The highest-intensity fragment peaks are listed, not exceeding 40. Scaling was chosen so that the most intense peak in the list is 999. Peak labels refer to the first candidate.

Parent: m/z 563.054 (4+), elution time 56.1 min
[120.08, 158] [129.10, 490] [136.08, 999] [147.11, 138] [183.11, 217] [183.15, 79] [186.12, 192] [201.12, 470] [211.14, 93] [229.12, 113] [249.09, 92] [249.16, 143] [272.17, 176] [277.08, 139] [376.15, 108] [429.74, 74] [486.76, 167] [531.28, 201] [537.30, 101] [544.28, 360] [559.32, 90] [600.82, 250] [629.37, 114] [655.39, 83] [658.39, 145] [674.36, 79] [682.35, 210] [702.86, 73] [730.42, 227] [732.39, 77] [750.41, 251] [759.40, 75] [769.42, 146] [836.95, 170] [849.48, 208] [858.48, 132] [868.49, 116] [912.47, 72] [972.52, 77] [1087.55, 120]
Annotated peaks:
m/z 272.17: y2 +PR
m/z 629.37: y5 +TQK
m/z 730.42: y6 +T
m/z 858.48: y8 +GA
m/z 429.74: y8^2
m/z 972.52: y9 +N
m/z 486.76: y9^2
m/z 1087.55: y10 +D
m/z 544.28: y10^2
m/z 600.82: y11^2 +L
m/z 682.35: y12^2 +Y
m/z 836.95: y15^2 +PLV
m/z 229.12: b2 +EV
m/z 769.42: b7-H2O
m/z 868.49: b8-H2O
m/z 201.12: a2
m/z 183.15: PL-CO internal
m/z 186.12: GK internal
m/z 211.14: PL internal
m/z 136.08: immonium Y
Putative IDs: {"EVYGKPLVYLDNGATTQKPR": "99%"}
Calculated monoisotopic mass: 2248.1852 Da; Share of listed intensity explained: 59%; Residues the ladder does not order: E1-V2, Y3-K5, P6-V8, G13-A14, T16-K18, P19-R20
Apparently also in the isolation window: M[Oxidation]EVNVYNIK (2+), giving y1 147.11, b2 277.08, b3 376.15, y4 537.30, y6 750.41, y7 849.48

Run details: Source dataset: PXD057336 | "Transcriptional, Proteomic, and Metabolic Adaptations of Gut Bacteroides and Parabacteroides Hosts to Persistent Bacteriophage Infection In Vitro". Proteolysis was carried out with trypsin. The spectra come from Orbitrap Exploris 480, and fragmentation was by HCD.